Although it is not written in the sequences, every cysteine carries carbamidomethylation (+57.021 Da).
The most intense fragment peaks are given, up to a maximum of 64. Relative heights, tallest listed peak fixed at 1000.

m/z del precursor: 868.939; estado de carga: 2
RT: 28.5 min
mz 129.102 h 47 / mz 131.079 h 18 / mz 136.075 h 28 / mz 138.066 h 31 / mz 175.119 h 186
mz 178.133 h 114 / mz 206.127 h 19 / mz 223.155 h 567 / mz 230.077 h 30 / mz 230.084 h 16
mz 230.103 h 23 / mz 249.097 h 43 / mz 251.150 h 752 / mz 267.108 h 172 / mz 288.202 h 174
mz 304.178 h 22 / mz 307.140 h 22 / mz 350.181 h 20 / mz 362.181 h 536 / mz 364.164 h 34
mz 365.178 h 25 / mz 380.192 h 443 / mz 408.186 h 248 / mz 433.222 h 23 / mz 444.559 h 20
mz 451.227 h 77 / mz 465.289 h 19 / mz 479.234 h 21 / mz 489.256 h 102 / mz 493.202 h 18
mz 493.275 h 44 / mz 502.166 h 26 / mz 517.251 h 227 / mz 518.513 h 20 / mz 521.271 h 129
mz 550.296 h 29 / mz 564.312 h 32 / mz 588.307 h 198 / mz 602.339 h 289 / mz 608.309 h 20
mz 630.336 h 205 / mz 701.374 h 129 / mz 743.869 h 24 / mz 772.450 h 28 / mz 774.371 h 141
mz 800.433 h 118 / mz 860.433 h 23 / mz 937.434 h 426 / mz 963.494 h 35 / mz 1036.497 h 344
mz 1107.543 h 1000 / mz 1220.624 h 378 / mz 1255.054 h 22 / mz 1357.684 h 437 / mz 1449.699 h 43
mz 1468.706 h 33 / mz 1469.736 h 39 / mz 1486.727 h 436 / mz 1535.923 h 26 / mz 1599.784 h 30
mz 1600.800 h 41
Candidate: HLEHIAVYGEGNELR 0.99
Formula: C76H117N23O24; Explained intensity: 86%; Protein: Glutamine synthetase (PTTT1_LOCUS15412, A0A8J9X178); Location: 238-252; Taxon: Phaeodactylum tricornutum; Order taken from the database: H1-L2, G9-E10, G11-E13
Marked peaks:
  136.075 immonium Y
  175.119 y1
  223.155 a2
  249.097 int. EH-18
  251.150 b2
  267.108 int. EH
  288.202 y2
  362.181 b3-18
  380.192 b3
  451.227 int. EHIA
  489.256 a4
  493.275 int. LEHI
  517.251 b4
  588.307 y5
  602.339 a5
  630.336 b5
  701.374 b6
  743.869 y13(2+)
  772.450 a7
  774.371 y7
  800.433 b7
  860.433 parent-17(2+)
  937.434 y8
  963.494 b8
  1036.497 y9
  1107.543 y10
  1220.624 y11
  1357.684 y12
  1468.706 y13-18
  1486.727 y13

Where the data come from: The sample was taken from Phaeodactylum tricornutum. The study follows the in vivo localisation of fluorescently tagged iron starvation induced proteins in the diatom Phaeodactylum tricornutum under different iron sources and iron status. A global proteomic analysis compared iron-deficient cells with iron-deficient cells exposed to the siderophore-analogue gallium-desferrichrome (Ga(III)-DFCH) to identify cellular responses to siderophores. Experimental condition: material: cells. Digestion was done with trypsin. MS used: Q Exactive Plus.